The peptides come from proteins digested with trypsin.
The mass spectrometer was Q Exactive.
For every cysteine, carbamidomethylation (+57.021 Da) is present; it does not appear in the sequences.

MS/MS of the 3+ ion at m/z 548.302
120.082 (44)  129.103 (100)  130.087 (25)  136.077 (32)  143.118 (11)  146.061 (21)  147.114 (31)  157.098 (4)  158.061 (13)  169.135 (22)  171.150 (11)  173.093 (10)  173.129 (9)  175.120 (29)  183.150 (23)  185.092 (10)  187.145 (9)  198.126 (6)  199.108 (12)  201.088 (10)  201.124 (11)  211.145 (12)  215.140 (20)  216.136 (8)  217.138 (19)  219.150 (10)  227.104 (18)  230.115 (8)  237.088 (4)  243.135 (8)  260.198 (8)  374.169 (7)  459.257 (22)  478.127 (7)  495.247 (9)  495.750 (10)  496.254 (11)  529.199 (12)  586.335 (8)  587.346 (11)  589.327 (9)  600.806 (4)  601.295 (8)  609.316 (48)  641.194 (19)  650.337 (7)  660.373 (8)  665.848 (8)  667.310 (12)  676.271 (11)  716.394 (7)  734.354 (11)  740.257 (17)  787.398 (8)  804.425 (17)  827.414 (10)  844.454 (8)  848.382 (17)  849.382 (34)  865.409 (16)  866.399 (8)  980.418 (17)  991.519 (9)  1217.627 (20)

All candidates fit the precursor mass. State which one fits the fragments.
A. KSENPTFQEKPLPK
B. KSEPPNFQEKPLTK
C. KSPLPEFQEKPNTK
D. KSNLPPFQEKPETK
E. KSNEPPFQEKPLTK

Candidate C, KSPLPEFQEKPNTK.

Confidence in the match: secure, 99%
Peaks accounted for: 120.082 imm(F); 129.103 y1-H2O; 130.087 y1-NH3; 147.114 y1; 157.098 b3^2; 173.093 y3-NH3^2; 198.126 b2-H2O; 199.108 b2-NH3; 216.136 b2; 374.169 int(PEF); 459.257 y4; 587.346 y5; 600.806 y10-NH3^2; 609.316 y10^2; 665.848 y11^2; 716.394 y6; 827.414 y7-NH3; 844.454 y7; 991.519 y8; 1217.627 y10